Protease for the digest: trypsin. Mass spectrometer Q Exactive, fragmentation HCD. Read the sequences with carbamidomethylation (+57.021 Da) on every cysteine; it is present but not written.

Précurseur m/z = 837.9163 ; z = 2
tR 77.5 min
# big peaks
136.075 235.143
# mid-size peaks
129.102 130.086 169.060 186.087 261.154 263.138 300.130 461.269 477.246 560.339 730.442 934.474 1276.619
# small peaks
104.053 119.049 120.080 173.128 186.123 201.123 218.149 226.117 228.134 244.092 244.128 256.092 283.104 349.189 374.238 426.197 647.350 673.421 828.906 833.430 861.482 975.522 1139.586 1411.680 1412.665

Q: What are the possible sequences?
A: {"GQNVDQVTWAVGAMAK": "firm"}

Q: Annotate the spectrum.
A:
| m/z | ion |
|---|---|
| 104.053 | M immonium |
| 129.102 | y1-H2O |
| 130.086 | y1-NH3 |
| 169.060 | b2-NH3 |
| 186.087 | b2 |
| 201.123 | y2-NH3 |
| 218.149 | y2 |
| 228.134 | int. AVG |
| 283.104 | b3-NH3 |
| 300.130 | b3 |
| 349.189 | y3 |
| 477.246 | y5 |
| 647.350 | y7 |
| 828.906 | prec-H2O++ |
| 833.430 | y8 |
| 934.474 | y9 |
| 1276.619 | y12 |

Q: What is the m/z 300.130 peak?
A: You are looking at b3 at m/z 300.130, which corresponds to the first 3 residues (GQN), charge 1+.

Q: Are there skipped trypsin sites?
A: No.

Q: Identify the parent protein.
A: Myosin heavy chain (Q04009), residues 412 to 427 (shared; other genes: 1).

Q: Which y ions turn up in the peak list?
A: y2, y3, y5, y7, y8, y9 and y12.